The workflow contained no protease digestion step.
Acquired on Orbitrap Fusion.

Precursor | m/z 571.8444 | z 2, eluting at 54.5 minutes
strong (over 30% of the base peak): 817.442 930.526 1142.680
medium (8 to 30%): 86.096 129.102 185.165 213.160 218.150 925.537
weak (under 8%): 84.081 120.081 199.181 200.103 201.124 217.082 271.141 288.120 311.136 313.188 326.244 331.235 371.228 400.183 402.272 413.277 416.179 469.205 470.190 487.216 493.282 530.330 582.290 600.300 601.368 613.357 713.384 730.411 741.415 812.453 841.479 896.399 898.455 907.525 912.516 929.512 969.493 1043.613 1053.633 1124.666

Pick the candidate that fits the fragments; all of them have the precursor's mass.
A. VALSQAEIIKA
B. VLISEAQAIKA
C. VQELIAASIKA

B, peptide VLISEAQAIKA.

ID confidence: 99%
Peak labels: 218.150 y2 +KA; 331.235 y3 +I; 402.272 y4 +A; 530.330 y5 +Q; 601.368 y6 +A; 730.411 y7 +E; 817.442 y8 +S; 930.526 y9 +I; 1043.613 y10 +L; 213.160 b2 +VL; 326.244 b3 +I; 413.277 b4 +S; 613.357 b6 +EA; 741.415 b7 +Q; 812.453 b8 +A; 925.537 b9 +I; 1053.633 b10 +K; 201.124 y2-NH3; 713.384 y7-NH3; 912.516 y9-H2O; 907.525 b9-H2O; 185.165 a2; 1142.680 p; 200.103 int. AQ; 217.082 int. SE; 271.141 int. AQA; 288.120 int. SEA; 313.188 int. QAI; 400.183 int. EAQA; 416.179 int. SEAQ; 84.081 imm. K-NH3; 86.096 imm. L/I